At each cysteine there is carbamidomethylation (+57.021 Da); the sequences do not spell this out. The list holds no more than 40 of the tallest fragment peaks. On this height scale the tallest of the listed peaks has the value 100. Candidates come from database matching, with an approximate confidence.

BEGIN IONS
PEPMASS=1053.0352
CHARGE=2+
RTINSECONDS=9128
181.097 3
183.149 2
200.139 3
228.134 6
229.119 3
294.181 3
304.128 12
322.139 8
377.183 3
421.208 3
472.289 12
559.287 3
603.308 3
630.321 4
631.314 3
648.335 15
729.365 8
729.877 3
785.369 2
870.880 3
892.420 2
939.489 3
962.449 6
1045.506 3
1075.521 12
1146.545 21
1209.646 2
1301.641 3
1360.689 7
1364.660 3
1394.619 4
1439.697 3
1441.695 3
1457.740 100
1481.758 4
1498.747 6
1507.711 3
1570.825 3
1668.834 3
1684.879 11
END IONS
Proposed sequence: ASYVNLPTIALCNTDSPLR, probability 99%
Modifications: only the fixed ones
Molecular formula: C91H149N25O30S
Precursor error: -3.1 ppm
Explained intensity: 79%
Bond coverage: 10 of 18
Explained peaks: internal-NL-CO (200.139), internal-NL (228.134), b3-H2O (304.128), b3 (322.139), internal-YVN (377.183), b4 (421.208), y4 (472.289), y11++ (630.321), b6-NH3 (631.314), b6 (648.335), y13++ (729.365), y7-NH3 (785.369), y8 (962.449), y9 (1075.521), y10 (1146.545), y12 (1360.689), y13 (1457.740), y14 (1570.825), y15 (1684.879)

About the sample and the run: The sample originates from Homo sapiens. Experimental condition: material: cell lysate tryptic digest; method: 1D RP UHPLC-MS/MS, 240 min gradient. Precursor fragmentation: HCD.